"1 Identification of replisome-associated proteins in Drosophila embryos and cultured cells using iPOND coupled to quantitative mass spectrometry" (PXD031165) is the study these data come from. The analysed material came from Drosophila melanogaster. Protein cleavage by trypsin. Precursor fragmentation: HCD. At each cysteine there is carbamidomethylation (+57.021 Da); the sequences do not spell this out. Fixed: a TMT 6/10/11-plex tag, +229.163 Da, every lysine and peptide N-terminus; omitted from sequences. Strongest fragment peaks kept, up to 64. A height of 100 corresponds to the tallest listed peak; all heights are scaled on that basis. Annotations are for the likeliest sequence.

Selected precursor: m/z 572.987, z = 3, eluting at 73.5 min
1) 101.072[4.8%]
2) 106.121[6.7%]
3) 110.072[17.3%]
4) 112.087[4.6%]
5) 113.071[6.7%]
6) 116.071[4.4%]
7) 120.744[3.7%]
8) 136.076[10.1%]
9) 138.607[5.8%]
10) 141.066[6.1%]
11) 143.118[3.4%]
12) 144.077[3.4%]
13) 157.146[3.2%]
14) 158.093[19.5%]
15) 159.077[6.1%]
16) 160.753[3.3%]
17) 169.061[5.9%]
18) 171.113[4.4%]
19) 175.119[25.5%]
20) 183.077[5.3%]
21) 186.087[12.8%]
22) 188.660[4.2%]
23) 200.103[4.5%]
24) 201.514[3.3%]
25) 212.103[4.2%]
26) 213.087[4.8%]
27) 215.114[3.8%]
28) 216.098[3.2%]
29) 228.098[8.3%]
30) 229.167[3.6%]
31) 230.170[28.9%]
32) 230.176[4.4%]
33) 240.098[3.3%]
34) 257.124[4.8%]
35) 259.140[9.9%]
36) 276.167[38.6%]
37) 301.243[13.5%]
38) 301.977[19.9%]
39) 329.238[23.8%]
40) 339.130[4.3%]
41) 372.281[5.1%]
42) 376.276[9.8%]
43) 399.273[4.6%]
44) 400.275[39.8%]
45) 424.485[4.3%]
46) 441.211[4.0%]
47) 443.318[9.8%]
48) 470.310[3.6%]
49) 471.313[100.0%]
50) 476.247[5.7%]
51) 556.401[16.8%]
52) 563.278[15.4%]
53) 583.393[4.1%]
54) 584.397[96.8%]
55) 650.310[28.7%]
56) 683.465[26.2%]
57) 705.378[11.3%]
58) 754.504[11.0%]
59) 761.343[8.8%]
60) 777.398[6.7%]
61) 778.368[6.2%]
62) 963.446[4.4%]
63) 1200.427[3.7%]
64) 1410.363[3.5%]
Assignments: {"175.119": "y1", "276.167": "y2", "476.247": "y4", "563.278": "y5", "650.310": "y6", "778.368": "y7", "963.446": "y9", "329.238": "b1", "400.275": "b2", "471.313": "b3", "584.397": "b4", "683.465": "b5", "754.504": "b6", "158.093": "y1-NH3", "259.140": "y2-NH3", "761.343": "y7-NH3", "301.243": "a1", "372.281": "a2", "443.318": "a3", "556.401": "a4", "141.066": "internal-SA-H2O", "143.118": "internal-VA-CO", "159.077": "internal-SA", "171.113": "internal-VA", "186.087": "internal-AN", "200.103": "internal-AQ", "216.098": "internal-QS", "257.124": "internal-ANA", "101.072": "immonium Q", "112.087": "immonium R-NH3", "230.170": "cleaved tag"}
Peptide call: VAALVANAQSSAETR - confident, 99%
Elemental formula: C69[13C]4H126N21[15N]O25
Monoisotopic mass: 1715.9369 Da
Share of listed intensity explained: 75%
Backbone bonds with an ion: 12 of 14
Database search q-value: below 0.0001
Protein: Anillin (scra, Q9V4P1)
Location: 453-467
Observed mass: 1715.939 Da